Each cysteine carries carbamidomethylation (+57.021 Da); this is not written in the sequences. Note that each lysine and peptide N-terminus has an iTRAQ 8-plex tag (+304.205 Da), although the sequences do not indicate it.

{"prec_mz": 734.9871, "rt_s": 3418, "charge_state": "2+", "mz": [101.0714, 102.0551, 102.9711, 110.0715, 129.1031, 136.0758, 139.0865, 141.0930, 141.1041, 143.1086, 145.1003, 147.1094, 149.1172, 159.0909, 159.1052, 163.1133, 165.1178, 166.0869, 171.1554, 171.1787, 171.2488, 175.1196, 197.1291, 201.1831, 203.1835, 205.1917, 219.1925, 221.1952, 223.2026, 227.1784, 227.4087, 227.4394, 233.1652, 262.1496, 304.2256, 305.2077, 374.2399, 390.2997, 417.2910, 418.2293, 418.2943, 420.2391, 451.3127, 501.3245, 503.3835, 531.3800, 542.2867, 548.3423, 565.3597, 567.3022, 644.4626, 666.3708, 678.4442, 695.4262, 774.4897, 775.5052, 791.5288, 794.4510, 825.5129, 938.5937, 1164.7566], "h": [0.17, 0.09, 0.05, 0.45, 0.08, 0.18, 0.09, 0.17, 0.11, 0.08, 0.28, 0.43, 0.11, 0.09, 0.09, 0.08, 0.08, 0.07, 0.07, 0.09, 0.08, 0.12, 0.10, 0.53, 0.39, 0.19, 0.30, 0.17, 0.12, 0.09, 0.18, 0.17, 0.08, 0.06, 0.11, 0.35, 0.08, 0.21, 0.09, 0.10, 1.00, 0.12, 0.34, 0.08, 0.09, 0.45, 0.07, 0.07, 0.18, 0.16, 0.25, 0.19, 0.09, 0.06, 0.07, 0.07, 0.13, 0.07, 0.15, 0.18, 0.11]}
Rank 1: LILFLNK [0.50]; else IILFLNK [0.50]
Observed mass: 1467.960 Da
Peaks accounted for (top candidate):
ion	m/z
y(1)	451.3127
y(2)	565.3597
y(3)	678.4442
y(4)	825.5129
y(5)	938.5937
b(1)	418.2943
b(2)	531.3800
b(3)	644.4626
b(4)	791.5288
a(1)	390.2997
a(2)	503.3835
internal ILF	374.2399

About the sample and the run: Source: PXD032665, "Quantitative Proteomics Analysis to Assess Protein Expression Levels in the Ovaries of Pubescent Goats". In terms of species, the sample is from Capra hircus. Experimental condition: strain: Anhui white goat; material: ovary; itraq mix: prepubertal and pubertal ovaries. The protease here was trypsin. The instrument used was Q Exactive HF.